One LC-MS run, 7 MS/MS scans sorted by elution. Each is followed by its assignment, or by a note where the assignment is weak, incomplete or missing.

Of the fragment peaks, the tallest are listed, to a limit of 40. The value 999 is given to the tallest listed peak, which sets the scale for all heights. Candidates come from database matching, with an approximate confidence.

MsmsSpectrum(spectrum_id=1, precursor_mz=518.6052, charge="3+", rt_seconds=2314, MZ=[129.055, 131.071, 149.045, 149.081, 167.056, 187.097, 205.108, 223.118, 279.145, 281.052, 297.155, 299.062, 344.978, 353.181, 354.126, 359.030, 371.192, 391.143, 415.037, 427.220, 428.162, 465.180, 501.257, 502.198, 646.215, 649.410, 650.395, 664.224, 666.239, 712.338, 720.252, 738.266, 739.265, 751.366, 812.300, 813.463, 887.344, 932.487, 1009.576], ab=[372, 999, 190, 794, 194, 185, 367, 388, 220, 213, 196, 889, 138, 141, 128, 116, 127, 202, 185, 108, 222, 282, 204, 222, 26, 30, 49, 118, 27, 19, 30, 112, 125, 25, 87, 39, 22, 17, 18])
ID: no confident match

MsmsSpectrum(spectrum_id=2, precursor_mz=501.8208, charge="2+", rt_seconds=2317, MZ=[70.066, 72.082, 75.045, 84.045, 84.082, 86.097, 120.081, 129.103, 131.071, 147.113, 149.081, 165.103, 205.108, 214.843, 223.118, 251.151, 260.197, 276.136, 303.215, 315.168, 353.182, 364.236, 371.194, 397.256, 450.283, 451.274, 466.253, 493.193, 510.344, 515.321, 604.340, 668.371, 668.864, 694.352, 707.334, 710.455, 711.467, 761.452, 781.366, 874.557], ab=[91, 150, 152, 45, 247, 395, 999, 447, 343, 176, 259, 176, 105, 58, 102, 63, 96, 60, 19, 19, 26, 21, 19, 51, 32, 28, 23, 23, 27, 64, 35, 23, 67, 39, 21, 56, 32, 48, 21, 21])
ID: KLFVPSAIK
Reliability: moderate, 80%
Competing matches: anything else - very weak, 20%
Peak annotations: 70.07 (immonium P), 72.08 (immonium V), 84.08 (immonium K-NH3), 86.10 (immonium L/I), 120.08 (immonium F), 129.10 (y1-H2O), 147.11 (y1), 260.20 (y2), 515.32 (y5), 761.45 (y7)

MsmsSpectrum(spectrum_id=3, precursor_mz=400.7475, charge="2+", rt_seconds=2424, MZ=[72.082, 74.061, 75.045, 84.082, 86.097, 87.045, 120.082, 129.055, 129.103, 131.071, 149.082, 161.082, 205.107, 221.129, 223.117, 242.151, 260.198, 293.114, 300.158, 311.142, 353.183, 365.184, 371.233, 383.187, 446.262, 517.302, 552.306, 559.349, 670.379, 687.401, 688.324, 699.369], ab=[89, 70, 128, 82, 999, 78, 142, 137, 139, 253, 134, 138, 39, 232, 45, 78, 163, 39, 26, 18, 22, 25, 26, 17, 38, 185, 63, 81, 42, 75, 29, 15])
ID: IQIGELK
Reliability: moderate, 75%
Competing matches: anything else - very weak, 25%
Peak annotations: 84.08 (immonium K-NH3), 86.10 (immonium L/I), 129.10 (y1-H2O), 242.15 (b2), 260.20 (y2), 300.16 (int IGE), 371.23 (y3-H2O), 446.26 (y4), 559.35 (y5), 670.38 (y6-NH3), 687.40 (y6)

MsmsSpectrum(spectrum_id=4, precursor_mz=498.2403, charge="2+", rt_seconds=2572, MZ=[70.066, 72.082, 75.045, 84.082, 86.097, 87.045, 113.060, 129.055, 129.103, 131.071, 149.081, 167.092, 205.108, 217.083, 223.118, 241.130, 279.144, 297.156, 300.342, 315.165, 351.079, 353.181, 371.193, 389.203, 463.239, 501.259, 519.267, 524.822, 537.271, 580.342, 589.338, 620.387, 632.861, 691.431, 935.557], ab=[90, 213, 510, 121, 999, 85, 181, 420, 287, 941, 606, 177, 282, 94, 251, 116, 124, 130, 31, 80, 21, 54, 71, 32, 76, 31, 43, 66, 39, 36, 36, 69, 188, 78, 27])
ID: none found

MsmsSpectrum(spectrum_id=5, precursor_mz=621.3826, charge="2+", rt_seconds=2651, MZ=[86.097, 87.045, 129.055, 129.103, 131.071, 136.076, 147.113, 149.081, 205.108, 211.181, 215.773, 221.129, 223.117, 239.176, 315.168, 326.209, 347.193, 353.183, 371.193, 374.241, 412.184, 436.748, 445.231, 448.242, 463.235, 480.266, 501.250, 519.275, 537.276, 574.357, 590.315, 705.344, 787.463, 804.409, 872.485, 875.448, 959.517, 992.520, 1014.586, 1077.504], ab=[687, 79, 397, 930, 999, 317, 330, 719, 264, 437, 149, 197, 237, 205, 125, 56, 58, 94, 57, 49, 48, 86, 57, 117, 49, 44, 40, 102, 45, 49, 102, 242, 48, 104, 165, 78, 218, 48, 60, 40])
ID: KVNLNVSILNK
Reliability: strong, 85%
Competing matches: anything else - very weak, 15%
Formula: C55H100N16O16
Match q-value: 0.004
Peak annotations: 86.10 (immonium L/I), 129.10 (y1-H2O), 147.11 (y1), 374.24 (y3), 574.36 (y5), 787.46 (y7)

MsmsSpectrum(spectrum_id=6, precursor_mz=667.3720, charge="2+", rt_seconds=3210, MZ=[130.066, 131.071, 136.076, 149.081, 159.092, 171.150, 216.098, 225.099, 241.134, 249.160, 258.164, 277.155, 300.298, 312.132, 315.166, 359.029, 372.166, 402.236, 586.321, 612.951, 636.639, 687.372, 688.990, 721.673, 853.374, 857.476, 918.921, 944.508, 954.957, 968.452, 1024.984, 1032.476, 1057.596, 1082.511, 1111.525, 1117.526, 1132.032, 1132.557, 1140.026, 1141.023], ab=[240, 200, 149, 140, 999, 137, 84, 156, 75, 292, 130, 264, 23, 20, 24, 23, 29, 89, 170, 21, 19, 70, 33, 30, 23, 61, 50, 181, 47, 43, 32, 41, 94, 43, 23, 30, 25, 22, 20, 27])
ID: no reliable match

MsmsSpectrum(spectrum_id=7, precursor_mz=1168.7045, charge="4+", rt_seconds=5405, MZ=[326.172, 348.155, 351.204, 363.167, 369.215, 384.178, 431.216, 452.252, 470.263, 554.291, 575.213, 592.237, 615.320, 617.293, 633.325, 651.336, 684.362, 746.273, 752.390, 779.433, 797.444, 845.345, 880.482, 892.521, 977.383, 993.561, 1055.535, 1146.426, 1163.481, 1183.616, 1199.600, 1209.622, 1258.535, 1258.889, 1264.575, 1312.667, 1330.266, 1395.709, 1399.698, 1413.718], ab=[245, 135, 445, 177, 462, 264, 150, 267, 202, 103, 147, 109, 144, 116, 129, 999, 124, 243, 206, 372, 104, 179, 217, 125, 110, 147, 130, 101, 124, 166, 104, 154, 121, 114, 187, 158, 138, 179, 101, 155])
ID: unidentified

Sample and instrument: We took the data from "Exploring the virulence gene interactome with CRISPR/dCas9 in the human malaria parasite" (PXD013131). The sample under study is from Plasmodium falciparum 3D7. Formaldehyde cross-linked ring-stage parasites, nuclear chromatin sonicated, anti-HA immunoprecipitation of dCas9-3HA, on-bead trypsin/LysC digestion, C18 StageTip desalting; nanoLC-MS/MS data-dependent label-free on Q Exactive HF-X. Conditions of this sample: strain: 3D7. The sample was digested using trypsin. Which instrument and fragmentation? Q Exactive HF-X and HCD.